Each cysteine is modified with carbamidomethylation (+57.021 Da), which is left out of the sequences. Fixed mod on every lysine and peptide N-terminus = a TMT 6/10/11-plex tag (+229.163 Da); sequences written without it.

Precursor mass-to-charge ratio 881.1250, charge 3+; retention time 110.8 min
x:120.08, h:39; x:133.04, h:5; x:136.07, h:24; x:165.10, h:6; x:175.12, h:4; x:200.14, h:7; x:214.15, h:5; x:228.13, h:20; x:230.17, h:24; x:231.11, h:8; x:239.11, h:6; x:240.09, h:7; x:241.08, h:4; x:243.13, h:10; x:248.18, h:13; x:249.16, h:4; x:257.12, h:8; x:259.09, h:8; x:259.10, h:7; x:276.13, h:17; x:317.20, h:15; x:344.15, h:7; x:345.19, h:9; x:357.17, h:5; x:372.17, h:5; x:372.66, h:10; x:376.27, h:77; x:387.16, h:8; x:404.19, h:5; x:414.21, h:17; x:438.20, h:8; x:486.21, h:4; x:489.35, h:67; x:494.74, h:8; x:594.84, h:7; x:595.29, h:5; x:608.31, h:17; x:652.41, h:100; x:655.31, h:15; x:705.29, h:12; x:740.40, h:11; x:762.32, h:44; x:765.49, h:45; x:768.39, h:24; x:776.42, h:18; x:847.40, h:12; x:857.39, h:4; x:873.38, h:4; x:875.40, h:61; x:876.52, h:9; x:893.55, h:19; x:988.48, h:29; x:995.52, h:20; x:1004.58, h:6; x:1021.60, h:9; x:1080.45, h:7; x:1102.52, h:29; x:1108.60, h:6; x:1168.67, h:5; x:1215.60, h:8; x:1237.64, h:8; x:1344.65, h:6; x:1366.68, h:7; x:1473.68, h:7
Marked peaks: 376.27 y1 +K, 489.35 y2 +I, 652.41 y3 +Y, 765.49 y4 +L, 893.55 y5 +Q, 1021.60 y6 +Q, 1168.67 y7 +F, 345.19 b1 +D, 705.29 b4 +CP[Oxidation]S, 762.32 b5 +G, 875.40 b6 +I, 988.48 b7 +L, 1102.52 b8 +N, 1215.60 b9 +L, 1344.65 b10 +E, 1473.68 b11 +E, 876.52 y5-NH3, 1004.58 y6-NH3, 857.39 b6-H2O, 317.20 a1, 847.40 a6, 200.14 int(LN-CO), 228.13 int(LN), 241.08 int(EE-H2O), 243.13 int(LE), 257.12 int(QQ), 259.09 int(EE), 276.13 int(FQ), 357.17 int(NLE), 372.17 int(LEE), 404.19 int(FQQ), 486.21 int(NLEE), 120.08 immonium F, 133.04 immonium C(cam), 136.07 immonium Y, 230.17 tag ion
Proposed peptide: DCP[Oxidation]SGILNLEEFQQLYIK
Certainty: 0.75
Other possibilities: anything else [0.25]

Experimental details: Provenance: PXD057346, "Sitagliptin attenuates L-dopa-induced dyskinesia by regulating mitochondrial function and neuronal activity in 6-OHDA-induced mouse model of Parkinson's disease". The sample under study is from Mus musculus. Conditions of this sample: run type: fraction series; material: striatum; mixed conditions: vehicle + L-dopa and sitagliptin + L-dopa; fraction: fraction 07. Protease for the digest: trypsin. The instrument in this experiment was Orbitrap Exploris 240; ions were fragmented by HCD.